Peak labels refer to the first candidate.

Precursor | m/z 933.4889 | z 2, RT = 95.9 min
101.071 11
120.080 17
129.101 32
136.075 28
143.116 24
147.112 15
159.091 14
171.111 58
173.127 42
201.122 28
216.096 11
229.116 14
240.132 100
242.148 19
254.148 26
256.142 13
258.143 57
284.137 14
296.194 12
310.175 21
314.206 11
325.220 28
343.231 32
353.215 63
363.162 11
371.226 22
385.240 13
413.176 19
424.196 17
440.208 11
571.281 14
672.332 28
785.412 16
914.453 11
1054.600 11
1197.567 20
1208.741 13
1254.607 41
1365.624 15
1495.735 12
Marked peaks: 240.13 b3-18, 353.22 b4-18, 171.11 b2, 258.14 b3, 173.13 SI-28 internal, 1254.61 y10, 129.10 y1-18, 343.23 a4, 201.12 SI internal, 672.33 y5, 136.08 imm(Y), 143.12 a2, 371.23 b4, 310.18 y2, 413.18 PWE internal, 242.15 IQ internal, 120.08 imm(F), 785.41 y6, 1365.62 y11-17, 147.11 y1, 159.09 imm(W), 571.28 y4, 284.14 PW internal, 385.24 ASII internal, 256.14 PW-28 internal, 296.19 SII-18 internal, 1495.74 y12, 101.07 imm(Q), 914.45 y7, 363.16 TNF internal, 216.10 TN internal, 314.21 SII internal
Peptide matches:
  VASIIQGPWEITNFYK (very strong)
Elemental formula: C89H132N20O24
Calculated monoisotopic mass: 1864.9723 Da
Explained intensity: 85%
From protein: Maltose-binding protein (malE, Q7AKP1)
Taxon: Streptomyces coelicolor
Observed mass: 1864.963 Da
Stretches of unproven order: V1-A2, I5-Q6, G7-W9, N13-F14

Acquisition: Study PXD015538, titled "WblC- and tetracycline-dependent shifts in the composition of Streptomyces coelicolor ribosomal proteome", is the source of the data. Organism(s): Streptomyces coelicolor A3(2). Recorded for this sample: strain: A3(2); material: 70S ribosome fraction; genotype: wblC deletion mutant; treatment: tetracycline; dose: 0.25 µg/ml; time: 2 h. The digesting enzyme was trypsin. Instrument used: Q Exactive. Fragmentation used: HCD.